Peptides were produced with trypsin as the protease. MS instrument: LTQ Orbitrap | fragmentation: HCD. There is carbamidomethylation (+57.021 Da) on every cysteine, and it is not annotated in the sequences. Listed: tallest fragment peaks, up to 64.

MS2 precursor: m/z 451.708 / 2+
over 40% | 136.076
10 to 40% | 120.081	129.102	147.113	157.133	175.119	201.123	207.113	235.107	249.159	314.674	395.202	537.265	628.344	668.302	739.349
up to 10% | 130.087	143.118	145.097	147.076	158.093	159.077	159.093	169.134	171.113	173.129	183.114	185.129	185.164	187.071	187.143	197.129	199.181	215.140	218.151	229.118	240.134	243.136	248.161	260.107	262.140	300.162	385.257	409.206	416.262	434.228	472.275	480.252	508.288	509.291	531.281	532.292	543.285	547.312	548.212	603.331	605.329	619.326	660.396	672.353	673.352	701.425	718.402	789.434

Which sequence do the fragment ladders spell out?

The precursor, m/z 451.708 with charge state 2+, has neutral mass 901.401 Da.

y ladder from the C-terminus, baseline water + proton = 19.018:
y1 147.113: +128.095 = K
y2 262.140: +115.027 = D
y3 409.206: +147.066 = F
y4 480.252: +71.046 = A
y5 537.265: +57.013 = G
y6 668.302: +131.037 = M
y7 739.349: +71.047 = A
Delta (MH+ - last y): 163.06 = Y

The match is the peptide YAMGAFDK. Its calculated mass is 901.400 Da.

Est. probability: 99%
Annotation:
- 120.081: F immonium
- 129.102: y1-H2O
- 130.087: y1-NH3
- 136.076: Y immonium
- 147.113: y1
- 207.113: a2
- 235.107: b2
- 260.107: AMG internal
- 262.140: y2
- 409.206: y3
- 480.252: y4
- 537.265: y5
- 668.302: y6
- 739.349: y7